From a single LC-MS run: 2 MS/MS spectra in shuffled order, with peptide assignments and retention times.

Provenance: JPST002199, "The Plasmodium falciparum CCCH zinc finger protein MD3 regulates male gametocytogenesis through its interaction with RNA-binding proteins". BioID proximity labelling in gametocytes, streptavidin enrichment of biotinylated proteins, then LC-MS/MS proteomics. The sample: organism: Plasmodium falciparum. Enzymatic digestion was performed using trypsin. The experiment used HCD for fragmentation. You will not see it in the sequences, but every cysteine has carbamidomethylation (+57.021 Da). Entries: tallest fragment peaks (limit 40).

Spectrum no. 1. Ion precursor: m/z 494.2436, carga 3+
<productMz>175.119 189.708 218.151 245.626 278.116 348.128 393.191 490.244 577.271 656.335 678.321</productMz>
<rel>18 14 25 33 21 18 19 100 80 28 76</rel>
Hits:
#1 VKAENNFTSPMSR | 99%
Peak labels: 175.119: y1, 245.626: y4^2, 393.191: y3, 490.244: y4, 577.271: y5, 656.335: b6, 678.321: y6
tR = 21.2 min

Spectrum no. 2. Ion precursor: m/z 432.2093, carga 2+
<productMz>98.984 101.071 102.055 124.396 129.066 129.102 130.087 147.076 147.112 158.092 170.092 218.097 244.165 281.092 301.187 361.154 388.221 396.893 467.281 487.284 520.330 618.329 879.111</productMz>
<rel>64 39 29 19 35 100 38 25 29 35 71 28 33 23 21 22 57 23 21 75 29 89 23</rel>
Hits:
#1 NMMVSGPK | 99%
Peak labels: 129.102: y1-H2O, 130.087: y1-NH3, 147.112: y1, 218.097: a2, 244.165: y2, 301.187: y3, 388.221: y4, 487.284: y5, 618.329: y6
tR = 19.8 min